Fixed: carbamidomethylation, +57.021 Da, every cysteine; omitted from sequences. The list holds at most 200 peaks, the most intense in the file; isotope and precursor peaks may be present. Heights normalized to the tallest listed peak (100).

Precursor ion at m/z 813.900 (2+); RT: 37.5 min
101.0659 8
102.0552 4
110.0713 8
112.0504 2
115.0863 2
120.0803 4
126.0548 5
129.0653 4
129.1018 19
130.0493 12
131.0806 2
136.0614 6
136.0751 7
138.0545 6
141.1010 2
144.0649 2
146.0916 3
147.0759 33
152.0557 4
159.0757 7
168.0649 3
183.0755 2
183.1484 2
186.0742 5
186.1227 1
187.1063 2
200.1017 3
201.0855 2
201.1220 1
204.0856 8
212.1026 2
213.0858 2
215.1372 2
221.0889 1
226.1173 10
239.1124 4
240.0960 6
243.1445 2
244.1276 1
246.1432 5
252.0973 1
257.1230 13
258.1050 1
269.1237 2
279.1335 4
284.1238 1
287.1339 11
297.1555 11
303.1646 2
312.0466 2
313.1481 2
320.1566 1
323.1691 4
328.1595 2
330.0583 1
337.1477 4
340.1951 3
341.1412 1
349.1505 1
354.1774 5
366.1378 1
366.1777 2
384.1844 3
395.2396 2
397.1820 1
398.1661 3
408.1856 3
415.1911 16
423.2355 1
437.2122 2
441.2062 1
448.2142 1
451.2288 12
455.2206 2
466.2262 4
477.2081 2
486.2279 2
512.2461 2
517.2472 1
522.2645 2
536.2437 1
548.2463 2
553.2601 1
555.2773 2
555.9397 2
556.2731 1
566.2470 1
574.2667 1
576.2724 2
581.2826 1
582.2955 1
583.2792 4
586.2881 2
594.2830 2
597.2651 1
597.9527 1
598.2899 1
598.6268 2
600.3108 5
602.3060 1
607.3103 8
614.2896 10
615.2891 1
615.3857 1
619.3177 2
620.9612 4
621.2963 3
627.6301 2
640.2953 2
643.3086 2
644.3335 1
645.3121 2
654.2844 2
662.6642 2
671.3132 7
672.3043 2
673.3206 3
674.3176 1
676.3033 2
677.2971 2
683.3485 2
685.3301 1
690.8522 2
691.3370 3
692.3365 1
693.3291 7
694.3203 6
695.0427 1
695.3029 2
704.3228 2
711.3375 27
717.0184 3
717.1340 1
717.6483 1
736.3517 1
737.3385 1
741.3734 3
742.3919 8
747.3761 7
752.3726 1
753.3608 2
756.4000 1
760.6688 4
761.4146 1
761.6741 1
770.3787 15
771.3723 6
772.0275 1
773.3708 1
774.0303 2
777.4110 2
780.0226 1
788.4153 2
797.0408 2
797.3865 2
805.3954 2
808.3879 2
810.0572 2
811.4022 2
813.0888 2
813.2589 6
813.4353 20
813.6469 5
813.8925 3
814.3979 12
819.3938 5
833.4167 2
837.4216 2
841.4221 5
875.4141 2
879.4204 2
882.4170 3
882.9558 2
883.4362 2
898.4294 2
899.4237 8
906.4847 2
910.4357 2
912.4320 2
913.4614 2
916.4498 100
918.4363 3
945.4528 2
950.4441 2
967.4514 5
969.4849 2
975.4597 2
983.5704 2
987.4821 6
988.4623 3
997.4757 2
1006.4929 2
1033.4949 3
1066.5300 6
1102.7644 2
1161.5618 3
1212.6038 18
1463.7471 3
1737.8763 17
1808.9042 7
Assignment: SAQQPQAPPQQYGVQ
Probability: 0.99
Competing matches: none
Elemental formula: C70H107N21O24
Calculated mass: 1625.7798 Da
Intensity explained: 46%
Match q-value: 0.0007
From protein: TFG protein (Tfg, Q9Z1A1)
Location: 254-268
Protein's organism: Mus musculus
Precursor neutral mass: 1625.785 Da
Order not fixed by the main ion series: S1-A2, P9-Q10
Ion assignments:
129.0653,y(1)-H2O
130.0493,y(1)-NH3
131.0806,a(2)
136.0751,imm. Y
147.0759,y(1)
159.0757,b(2)
200.1017,int(AQ)
221.0889,int(YG)
226.1173,int(QP)
246.1432,y(2)
257.1230,int(QQ)
269.1237,b(3)-H2O
287.1339,b(3)
297.1555,int(PQA)
303.1646,y(3)
320.1566,int(YGV)
323.1691,int(PPQ)
328.1595,int(AQQ)
349.1505,int(QYG)
354.1774,int(QQP)
397.1820,b(4)-H2O
398.1661,b(4)-NH3
415.1911,b(4)
448.2142,y(4)-H2O
451.2288,int(PPQQ)
466.2262,y(4)
477.2081,int(QQYG)
512.2461,b(5)
594.2830,y(5)
614.2896,int(PPQQY)
615.2891,int(PPQQY) M+1
619.3177,int(PQAPPQ)
640.2953,b(6)
671.3132,int(PPQQYG)
693.3291,b(7)-H2O
694.3203,b(7)-NH3
711.3375,b(7)
808.3879,b(8)
813.8925,precursor++
819.3938,y(7)
899.4237,y(8)-NH3
916.4498,y(8)
987.4821,y(9)
1033.4949,b(10)
1161.5618,b(11)
1212.6038,y(11)

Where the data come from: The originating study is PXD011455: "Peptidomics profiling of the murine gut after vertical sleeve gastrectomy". Source organism: Mus musculus. Sample details: extract: 80% acetonitrile supernatant, HLB solid phase extraction, reduced and alkylated peptides. No protease digestion was performed before the peptides were measured. Measurements were performed with Q Exactive as the instrument.